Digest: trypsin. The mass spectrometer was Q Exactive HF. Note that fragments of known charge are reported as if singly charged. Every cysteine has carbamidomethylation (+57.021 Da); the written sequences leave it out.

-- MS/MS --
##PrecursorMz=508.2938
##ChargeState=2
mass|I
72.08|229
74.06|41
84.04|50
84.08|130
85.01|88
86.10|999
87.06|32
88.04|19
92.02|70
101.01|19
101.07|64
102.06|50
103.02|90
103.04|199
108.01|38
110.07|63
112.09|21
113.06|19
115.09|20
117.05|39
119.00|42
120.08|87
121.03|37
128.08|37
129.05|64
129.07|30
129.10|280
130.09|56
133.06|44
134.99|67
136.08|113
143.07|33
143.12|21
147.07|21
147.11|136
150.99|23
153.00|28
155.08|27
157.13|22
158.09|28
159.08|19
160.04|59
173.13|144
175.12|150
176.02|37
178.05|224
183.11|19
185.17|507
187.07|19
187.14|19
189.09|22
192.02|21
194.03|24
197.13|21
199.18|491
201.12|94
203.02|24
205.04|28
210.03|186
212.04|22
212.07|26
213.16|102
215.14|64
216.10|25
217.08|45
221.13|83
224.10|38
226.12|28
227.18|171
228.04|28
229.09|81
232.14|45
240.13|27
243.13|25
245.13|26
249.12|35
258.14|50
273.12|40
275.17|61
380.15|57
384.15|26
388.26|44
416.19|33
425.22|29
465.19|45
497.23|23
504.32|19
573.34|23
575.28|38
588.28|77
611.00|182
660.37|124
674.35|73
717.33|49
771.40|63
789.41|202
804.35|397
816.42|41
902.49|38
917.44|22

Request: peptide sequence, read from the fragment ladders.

Since the precursor at m/z 508.2938 has charge 2+, its neutral mass is 1014.573 Da.

y series (read from the C-terminus; start 19.018, water plus a proton):
y1 147.11: +128.09 = K
y2 275.17: +128.06 = Q
y3 388.26: +113.09 = L/I
y5 573.34: +185.08 = a gap that fits A + N, or G + Q (order open)
y6 660.37: +87.03 = S
y7 789.41: +129.04 = E
y8 902.49: +113.08 = L/I
Intact peptide (MH+) less the final y ion: 113.09 = L/I

Putting the steps together: LLES[185.08]LQK. This is not a full sequence. Leu and Ile weigh the same, so both are written L.

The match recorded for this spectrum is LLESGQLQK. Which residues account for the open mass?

Gap 185.08 -> GQ (185.080)
Total: 1014.571 Da calculated, 1014.573 Da from the precursor.

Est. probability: 0.99
Explained peaks: [(84.04, "imm E-H2O"), (84.08, "imm K-NH3"), (86.10, "imm L/I"), (101.07, "imm Q"), (102.06, "imm E"), (129.10, "y1-H2O"), (130.09, "y1-NH3"), (147.11, "y1"), (199.18, "a2"), (227.18, "b2"), (258.14, "y2-NH3"), (273.12, "internal-SGQ"), (275.17, "y2"), (388.26, "y3"), (573.34, "y5"), (660.37, "y6"), (771.40, "y7-H2O"), (789.41, "y7"), (902.49, "y8")]